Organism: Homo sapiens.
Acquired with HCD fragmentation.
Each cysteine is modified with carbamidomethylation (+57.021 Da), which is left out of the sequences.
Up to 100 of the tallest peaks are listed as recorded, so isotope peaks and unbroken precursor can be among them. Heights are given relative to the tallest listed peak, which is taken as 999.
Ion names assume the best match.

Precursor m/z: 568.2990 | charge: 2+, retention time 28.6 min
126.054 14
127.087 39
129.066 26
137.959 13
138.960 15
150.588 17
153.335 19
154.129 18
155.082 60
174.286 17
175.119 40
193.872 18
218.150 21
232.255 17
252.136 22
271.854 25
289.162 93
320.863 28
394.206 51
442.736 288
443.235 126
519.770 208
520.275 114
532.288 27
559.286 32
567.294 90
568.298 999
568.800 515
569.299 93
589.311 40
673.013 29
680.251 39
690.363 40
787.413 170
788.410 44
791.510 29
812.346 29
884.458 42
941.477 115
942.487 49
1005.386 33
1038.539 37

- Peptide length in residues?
  Residues: 12.

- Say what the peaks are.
  y1 +R (175.119); y2 +N (289.162); y5 +ATA (532.288); y6 +G (589.311); y7 +T (690.363); y8 +P (787.413); y8 2+ (394.206); y9 +P (884.458); y9 2+ (442.736); y10 +G (941.477); y11 +P (1038.539); y11 2+ (519.770); b3 +PPG (252.136); parent-H2O 2+ (559.286); parent 2+ (568.298); PG-CO internal (127.087); GA internal (129.066); PG internal (155.082); y9 2+ iso1 (443.235); y11 2+ iso1 (520.275); parent 2+ iso1 (568.800); parent 2+ iso2 (569.299); y8 iso1 (788.410); y10 iso1 (942.487)

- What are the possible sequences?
  PPGPPTGATANR, very strong

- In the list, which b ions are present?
  b3.

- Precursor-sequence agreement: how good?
  That is an error of +4.6 ppm, since the calculated m/z is 568.2964.

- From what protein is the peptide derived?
  Casein kinase I isoform epsilon (CSNK1E, P49674), residues 329 to 340.

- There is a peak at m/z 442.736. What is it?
  For m/z 442.736, the assignment is y9 2+: the last 9 residues (PPTGATANR), charge 2+.